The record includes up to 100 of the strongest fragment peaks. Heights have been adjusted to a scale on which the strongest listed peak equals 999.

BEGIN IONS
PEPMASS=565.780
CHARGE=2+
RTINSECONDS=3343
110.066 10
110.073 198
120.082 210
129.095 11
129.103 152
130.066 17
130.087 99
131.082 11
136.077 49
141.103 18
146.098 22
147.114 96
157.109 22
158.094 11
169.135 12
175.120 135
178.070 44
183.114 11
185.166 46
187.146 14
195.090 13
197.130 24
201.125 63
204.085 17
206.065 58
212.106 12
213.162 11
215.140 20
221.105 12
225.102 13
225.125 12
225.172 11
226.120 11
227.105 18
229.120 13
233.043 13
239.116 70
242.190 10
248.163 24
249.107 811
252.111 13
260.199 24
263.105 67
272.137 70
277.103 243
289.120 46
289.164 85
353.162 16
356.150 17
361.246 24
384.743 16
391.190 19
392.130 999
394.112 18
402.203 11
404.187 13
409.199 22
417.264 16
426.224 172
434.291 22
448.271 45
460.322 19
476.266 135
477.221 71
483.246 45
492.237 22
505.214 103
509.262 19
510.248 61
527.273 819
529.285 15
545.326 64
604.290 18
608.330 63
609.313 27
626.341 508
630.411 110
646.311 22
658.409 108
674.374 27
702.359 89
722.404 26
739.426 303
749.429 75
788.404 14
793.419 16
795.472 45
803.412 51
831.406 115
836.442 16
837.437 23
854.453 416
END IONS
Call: [Acetyl]-SFDLISHNR [strong]
Modifications: acetylation on the N-terminus; Molecular formula: C49H75N15O16; Share of listed intensity explained: 29%; Cleavages seen: 6 of 8; Species: Homo sapiens; Stretches of unproven order: S1-F2, I5-S6
Peak assignments: {"y5": 626.341, "y7": 854.453, "y6": 739.426, "immonium F": 120.082, "immonium H": 110.073, "y3": 426.224, "y1": 175.120, "y2": 289.164, "y2-NH3": 272.137, "y5-H2O": 608.330, "y5-NH3": 609.313, "y6-NH3": 722.404, "y3-NH3": 409.199, "y1-H2O": 157.109, "y7-H2O": 836.442, "y1-NH3": 158.094}

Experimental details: Species sampled: Homo sapiens. Proteolytic enzyme: trypsin. The method of fragmentation was HCD.